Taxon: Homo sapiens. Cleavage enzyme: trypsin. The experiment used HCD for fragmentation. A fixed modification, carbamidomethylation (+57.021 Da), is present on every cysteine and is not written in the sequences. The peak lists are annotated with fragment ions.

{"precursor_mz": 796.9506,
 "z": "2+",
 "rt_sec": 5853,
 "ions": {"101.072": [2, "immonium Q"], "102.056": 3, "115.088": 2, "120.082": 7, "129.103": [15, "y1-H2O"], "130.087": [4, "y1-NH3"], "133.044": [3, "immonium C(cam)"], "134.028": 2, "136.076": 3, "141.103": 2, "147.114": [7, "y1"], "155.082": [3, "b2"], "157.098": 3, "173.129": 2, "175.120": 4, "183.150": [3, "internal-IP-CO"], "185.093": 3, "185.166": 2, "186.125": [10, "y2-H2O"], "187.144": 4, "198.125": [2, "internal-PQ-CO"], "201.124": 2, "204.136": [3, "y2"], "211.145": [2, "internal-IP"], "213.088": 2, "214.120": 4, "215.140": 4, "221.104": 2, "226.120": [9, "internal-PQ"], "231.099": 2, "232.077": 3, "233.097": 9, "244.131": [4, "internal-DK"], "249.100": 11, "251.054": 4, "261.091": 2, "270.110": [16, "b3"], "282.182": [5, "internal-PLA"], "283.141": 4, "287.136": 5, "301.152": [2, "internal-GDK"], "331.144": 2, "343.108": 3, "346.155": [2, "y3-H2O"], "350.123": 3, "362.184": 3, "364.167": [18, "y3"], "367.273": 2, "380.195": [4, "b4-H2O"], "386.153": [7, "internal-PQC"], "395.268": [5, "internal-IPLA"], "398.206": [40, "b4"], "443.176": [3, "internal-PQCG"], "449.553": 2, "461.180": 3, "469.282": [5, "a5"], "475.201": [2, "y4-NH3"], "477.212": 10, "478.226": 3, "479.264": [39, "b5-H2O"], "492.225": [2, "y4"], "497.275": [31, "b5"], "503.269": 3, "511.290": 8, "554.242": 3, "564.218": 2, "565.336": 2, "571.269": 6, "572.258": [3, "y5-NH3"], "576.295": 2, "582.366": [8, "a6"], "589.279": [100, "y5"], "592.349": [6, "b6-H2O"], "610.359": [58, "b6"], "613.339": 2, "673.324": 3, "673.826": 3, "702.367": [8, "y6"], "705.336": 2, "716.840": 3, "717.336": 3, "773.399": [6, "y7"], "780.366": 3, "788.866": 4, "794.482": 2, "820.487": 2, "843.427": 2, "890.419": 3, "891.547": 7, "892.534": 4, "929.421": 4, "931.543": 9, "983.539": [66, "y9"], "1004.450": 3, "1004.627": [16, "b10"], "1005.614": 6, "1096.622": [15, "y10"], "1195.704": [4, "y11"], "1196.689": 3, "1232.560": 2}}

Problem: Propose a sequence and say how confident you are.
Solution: PGDKVIPLAIPQCGK
Reliability: 99%

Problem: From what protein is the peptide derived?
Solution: Alcohol dehydrogenase 1A (ADH1A, P07327), residues 86 to 100.

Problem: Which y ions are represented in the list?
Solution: y1, y2, y3, y4, y5, y6, y7, y9, y10 and y11.

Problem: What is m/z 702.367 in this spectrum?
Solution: The signal at m/z 702.367 corresponds to y6, namely the last 6 residues (IPQCGK), charge 1+.

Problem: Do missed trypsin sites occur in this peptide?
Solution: Missed sites: 1, after K4.